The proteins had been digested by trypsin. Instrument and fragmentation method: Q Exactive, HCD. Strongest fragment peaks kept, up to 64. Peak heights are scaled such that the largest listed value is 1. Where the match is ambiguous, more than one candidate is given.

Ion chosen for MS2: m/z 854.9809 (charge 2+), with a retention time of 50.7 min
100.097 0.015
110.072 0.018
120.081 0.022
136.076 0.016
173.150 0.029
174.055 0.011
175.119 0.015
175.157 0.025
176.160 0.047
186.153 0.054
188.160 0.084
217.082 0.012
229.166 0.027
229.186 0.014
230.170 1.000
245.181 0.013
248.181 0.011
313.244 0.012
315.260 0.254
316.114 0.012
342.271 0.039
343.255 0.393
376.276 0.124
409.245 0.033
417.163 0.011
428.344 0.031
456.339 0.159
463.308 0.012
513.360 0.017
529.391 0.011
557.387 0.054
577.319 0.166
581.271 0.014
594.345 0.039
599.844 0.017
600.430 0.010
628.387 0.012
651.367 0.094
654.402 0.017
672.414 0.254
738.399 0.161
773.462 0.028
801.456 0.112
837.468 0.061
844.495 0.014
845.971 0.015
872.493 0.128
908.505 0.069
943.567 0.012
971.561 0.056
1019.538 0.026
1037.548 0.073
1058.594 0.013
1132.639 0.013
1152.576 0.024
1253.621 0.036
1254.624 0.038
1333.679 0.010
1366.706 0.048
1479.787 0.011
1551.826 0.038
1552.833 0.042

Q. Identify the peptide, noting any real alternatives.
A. [TMT6plex]-ILTDEAVSGW[Dioxidation]K[TMT6plex] [90%]

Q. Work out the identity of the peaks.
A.
ion	m/z
intact tag	230.170
b1	343.255
a1	315.260
b4	672.414
y2-NH3	577.319
y4	738.399
b2	456.339
b6	872.493
y1	376.276
b5	801.456
y3	651.367
y7	1037.548
y6	908.505
y5	837.468
b7	971.561
b3	557.387
y10	1366.706
y2	594.345
y9 13C	1254.624
y9	1253.621
a2	428.344
a5	773.462
y7-H2O	1019.538
y8	1152.576
b4-H2O	654.402
p-H2O 2+	845.971
a6	844.495
b8	1058.594
int(DEA)	316.114
int(TD)	217.082
a7	943.567
a3	529.391
int(TDEA)	417.163
b10	1333.679

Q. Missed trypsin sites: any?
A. Missed sites: 0.